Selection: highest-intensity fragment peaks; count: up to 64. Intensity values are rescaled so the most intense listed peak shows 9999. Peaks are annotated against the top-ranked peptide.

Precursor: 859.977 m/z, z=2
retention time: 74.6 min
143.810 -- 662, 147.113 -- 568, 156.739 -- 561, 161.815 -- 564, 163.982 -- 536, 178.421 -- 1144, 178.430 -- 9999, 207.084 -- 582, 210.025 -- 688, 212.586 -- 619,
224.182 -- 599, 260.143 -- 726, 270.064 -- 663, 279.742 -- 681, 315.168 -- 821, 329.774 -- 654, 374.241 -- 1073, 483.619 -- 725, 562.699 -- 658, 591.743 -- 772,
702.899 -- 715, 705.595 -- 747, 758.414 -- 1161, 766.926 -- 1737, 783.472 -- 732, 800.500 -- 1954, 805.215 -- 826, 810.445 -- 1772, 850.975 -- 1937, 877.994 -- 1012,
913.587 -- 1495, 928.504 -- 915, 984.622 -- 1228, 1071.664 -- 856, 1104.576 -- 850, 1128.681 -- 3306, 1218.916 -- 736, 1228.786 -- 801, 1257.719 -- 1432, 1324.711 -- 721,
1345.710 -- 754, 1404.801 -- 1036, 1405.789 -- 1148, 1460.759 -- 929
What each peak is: y1 +K at 147.11, y3 +NL at 374.24, y7 at 800.50, y8 +L at 913.59, y9 +A at 984.62, y10 +S at 1071.66, y11 +G at 1128.68, y12 +E at 1257.72, y13 +F at 1404.80, y13^2+ at 702.90, y14^2+ +Q at 766.93, y15^2+ +S at 810.45, b3 +VSQ at 315.17, b11 at 1104.58, b13 +QL at 1345.71, y7-NH3 at 783.47, y14-NH3^2+ at 758.41, parent-H2O^2+ at 850.98
Top hit: VSQFEGSALGKQLNLK
Confidence: 0.99
Mods: none
Backbone bonds with an ion: 12 of 15
Source protein: Apolipoprotein A-I (APOA1, P02647)
Location: 54-69
Organism: Homo sapiens
Specificity: one end was not made by the enzyme

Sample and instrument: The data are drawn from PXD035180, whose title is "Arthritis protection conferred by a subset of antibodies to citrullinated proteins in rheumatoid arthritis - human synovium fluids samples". The sample derives from Homo sapiens. Protease: trypsin. The measurements used Orbitrap Fusion Lumos as the mass spectrometer and HCD for fragmentation.